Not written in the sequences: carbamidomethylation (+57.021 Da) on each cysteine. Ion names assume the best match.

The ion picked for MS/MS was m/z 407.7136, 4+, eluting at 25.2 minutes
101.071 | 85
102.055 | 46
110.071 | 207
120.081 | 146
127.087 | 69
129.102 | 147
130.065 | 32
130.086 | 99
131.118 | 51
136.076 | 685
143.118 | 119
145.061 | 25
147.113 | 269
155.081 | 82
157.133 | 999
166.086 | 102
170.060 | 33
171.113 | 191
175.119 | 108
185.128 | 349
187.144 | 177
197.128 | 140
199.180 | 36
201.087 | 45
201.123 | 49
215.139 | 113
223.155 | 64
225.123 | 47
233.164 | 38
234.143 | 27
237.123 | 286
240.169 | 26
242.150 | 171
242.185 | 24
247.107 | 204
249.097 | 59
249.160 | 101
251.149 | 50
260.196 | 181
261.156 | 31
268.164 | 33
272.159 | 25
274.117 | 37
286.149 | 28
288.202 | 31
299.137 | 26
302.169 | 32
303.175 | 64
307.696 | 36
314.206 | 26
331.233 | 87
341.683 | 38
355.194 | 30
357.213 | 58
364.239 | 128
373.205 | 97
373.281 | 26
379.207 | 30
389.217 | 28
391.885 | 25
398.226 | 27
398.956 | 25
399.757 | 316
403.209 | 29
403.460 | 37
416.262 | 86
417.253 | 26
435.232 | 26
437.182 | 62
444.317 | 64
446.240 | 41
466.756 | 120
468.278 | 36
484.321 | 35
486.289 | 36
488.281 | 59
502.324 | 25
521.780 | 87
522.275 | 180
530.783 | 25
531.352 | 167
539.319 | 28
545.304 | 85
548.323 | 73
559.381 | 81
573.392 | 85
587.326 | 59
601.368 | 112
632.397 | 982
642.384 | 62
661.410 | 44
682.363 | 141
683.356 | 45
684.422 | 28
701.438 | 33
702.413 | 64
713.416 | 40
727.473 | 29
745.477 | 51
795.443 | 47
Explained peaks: Imm-Y (136.076), Imm-H (110.071), y8-17^2+ (522.275), y5 (682.363), y7^2+ (466.756), y1 (175.119), y8-18^2+ (521.780), y3 (416.262), a1 (101.071), y4 (545.304), y2 (303.175), b3-18 (437.182), y9^2+ (587.326), y6 (795.443), Imm-E (102.055), y10^3+ (446.240), y5^2+ (341.683), p-17^4+ (403.460), b2-18 (274.117), LQH internal (379.207), p-18^4+ (403.209), y6-18^2+ (389.217), y2-17 (286.149), y6^2+ (398.226), y9^3+ (391.885), y8^2+ (530.783)
Peptide: QYYLQHIHELQR
Reliability: very strong, 99%
Theoretical neutral mass: 1626.8267 Da; Precursor error: -0.8 ppm; Matched intensity: 24%; Bonds covered: 10 of 11; Taxon: Arabidopsis thaliana; Measured neutral mass: 1626.825 Da; Order not fixed by the main ion series: Q1-Y2

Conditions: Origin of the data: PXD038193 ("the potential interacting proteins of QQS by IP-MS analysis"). The sample material stems from Arabidopsis thaliana. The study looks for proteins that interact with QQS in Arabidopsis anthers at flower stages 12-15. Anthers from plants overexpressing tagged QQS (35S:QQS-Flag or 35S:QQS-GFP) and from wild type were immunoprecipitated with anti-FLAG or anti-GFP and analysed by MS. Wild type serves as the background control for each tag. The sample: material: anthers; time: flower stage 12-15; genotype: wild type; extract: anti-FLAG immunoprecipitation. Enzymatic digestion was performed using trypsin. Recorded with HCD fragmentation (instrument: LTQ).